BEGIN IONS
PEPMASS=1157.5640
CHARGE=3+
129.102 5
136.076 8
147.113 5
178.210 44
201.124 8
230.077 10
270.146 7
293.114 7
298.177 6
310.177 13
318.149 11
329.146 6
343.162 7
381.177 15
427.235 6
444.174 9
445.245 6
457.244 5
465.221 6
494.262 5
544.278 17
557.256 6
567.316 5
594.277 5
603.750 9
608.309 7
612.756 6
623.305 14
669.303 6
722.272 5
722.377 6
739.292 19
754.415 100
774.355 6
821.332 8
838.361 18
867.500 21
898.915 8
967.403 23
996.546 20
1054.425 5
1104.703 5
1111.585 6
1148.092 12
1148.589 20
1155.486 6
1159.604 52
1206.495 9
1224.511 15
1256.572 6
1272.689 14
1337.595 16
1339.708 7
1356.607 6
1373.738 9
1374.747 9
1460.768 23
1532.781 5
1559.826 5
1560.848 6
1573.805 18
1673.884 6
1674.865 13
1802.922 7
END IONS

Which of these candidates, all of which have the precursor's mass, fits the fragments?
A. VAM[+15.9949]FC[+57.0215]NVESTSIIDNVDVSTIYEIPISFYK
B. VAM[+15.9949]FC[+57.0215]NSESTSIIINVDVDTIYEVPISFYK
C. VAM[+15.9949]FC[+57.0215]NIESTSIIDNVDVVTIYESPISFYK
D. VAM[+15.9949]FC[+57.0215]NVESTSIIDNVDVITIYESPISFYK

VAM[+15.9949]FC[+57.0215]NVESTSIIDNVDVSTIYEIPISFYK, labeled A.

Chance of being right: 0.99
Peak labels: y1-H2O 129.102, immonium Y 136.076, y1 147.113, int SI 201.124, int DN 230.077, int YE 293.114, int PIS 298.177, y2 310.177, b3 318.149, int DNV 329.146, int NVE 343.162, int DNVD 444.174, int PISF 445.245, y3 457.244, b4 465.221, y4 544.278, int PISFY 608.309, b6-NH3 722.272, y12-NH3++ 722.377, b6 739.292, y6 754.415, b7-CH4SO 774.355, b7-NH3 821.332, b7 838.361, y7 867.500, b8 967.403, y8 996.546, b10 1155.486, y9 1159.604, b11-H2O 1224.511, y10 1272.689, b12-H2O 1337.595, y11 1373.738, y11 isotope 1374.747, y12 1460.768, y13 1559.826, y13 isotope 1560.848, y14 1674.865